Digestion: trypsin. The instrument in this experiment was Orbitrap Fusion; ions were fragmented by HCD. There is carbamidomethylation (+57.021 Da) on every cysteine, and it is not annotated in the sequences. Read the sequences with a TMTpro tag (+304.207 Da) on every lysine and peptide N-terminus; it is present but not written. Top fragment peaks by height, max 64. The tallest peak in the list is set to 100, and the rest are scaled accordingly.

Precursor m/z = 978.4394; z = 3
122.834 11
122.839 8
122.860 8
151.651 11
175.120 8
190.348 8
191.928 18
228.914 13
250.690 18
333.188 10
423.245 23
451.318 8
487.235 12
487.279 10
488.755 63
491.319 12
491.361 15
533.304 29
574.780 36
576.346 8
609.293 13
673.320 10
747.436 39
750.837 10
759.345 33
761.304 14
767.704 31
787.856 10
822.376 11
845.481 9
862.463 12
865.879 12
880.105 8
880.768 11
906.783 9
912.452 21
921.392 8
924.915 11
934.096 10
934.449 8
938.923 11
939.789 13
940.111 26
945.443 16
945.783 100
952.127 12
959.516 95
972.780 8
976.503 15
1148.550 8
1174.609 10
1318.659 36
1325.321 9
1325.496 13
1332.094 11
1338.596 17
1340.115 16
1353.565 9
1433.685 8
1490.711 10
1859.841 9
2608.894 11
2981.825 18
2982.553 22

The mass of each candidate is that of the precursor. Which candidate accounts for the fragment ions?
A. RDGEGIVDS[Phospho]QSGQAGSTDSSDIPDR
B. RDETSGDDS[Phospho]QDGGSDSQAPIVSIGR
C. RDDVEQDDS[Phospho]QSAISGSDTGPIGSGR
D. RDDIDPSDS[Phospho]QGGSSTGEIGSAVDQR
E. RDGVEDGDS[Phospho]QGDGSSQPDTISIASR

Answer: E, RDGVEDGDS[Phospho]QGDGSSQPDTISIASR.

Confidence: 99%
What each peak is:
m/z 175.12: y1
m/z 333.19: y3
m/z 488.76: b6++
m/z 533.30: y5
m/z 574.78: b8++
m/z 576.35: b2
m/z 609.29: b9-H3PO4++
m/z 673.32: b10-H3PO4++
m/z 747.44: y7
m/z 759.35: b12-H3PO4++
m/z 787.86: b13-H3PO4++
m/z 862.46: y8
m/z 938.92: b16-H3PO4++
m/z 945.78: precursor-H3PO4+++
m/z 959.52: y9
m/z 976.50: b6
m/z 1148.55: b8
m/z 1174.61: y11
m/z 1318.66: y13
m/z 1433.69: y14
m/z 1490.71: y15
m/z 1859.84: y19-H3PO4